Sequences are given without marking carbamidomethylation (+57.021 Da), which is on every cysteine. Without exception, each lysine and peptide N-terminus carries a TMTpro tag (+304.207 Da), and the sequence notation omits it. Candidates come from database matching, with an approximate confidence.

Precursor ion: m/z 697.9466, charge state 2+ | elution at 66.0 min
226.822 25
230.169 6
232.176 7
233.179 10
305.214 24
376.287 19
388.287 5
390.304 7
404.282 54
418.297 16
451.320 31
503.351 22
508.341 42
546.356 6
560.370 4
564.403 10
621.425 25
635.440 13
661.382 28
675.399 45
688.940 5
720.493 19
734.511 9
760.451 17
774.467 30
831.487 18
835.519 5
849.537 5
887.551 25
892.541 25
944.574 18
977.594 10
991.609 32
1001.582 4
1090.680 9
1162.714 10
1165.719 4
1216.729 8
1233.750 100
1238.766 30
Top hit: VVGDVIGK, 0.99
Calculated monoisotopic mass: 1393.8790 Da
Precursor error: -0.2 ppm
Explained intensity: 54%
Source protein: DNA gyrase subunit A (gyrA, Q6MRR7)
Location: 71-78
Fragment ions: 305.214 cleaved tag, 376.287 a1, 404.282 b1, 451.320 y1, 503.351 b2, 508.341 y2, 560.370 b3, 621.425 y3, 675.399 b4, 688.940 precursor-H2O++, 720.493 y4, 774.467 b5, 835.519 y5, 887.551 b6, 892.541 y6, 944.574 b7, 991.609 y7

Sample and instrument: Material from Bdellovibrio bacteriovorus HD100 was analysed. The sample: strain: HD100 and K-12 MG1655; material: cell pellet; genotype: wild type; medium: Ca/HEPES buffer. Protein digestion was performed with trypsin. Mass spectrometer: Orbitrap Fusion Lumos.